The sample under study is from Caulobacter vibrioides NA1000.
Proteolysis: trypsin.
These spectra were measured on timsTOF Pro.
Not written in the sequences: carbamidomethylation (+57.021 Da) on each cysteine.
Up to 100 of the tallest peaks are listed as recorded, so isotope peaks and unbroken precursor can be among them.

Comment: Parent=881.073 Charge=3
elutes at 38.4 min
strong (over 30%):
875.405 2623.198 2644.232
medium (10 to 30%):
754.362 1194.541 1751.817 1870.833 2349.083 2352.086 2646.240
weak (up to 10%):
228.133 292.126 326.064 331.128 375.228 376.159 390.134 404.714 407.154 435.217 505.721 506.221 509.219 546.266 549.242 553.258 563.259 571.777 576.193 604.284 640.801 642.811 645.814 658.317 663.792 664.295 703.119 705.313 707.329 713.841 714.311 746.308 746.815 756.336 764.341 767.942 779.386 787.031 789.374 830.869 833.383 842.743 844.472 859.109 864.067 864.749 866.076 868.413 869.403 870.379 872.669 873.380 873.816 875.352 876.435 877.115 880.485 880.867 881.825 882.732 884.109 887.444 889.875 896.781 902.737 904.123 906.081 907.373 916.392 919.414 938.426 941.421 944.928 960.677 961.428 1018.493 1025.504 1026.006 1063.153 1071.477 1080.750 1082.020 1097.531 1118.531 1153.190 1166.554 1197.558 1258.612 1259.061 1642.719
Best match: QYN[+0.9840]GEGIQHLAMTTDNIYDTVEK
Estimated confidence: about even
Peak assignments: 375.228 y3 +VEK, 754.362 y6 +YDT, 1197.558 y10, 292.126 b2 +QY, 407.154 b3 +N[+0.9840], 830.869 b15^2+, 640.801 y11-H2O^2+, 1166.554 y21-H2O^2+, 390.134 b3-NH3, 576.193 b5-NH3, 746.308 b7-NH3, 873.380 b8-H2O, 505.721 b9-H2O^2+, 1194.541 b11-H2O, 663.792 b12-NH3^2+, 714.311 b13-NH3^2+, 764.341 b14-H2O^2+, 1642.719 b15-H2O, 1870.833 b17-NH3, 875.405 prec-NH3^3+, 331.128 int TDN, 506.221 int DNIY, 664.295 b12-NH3^2+ iso1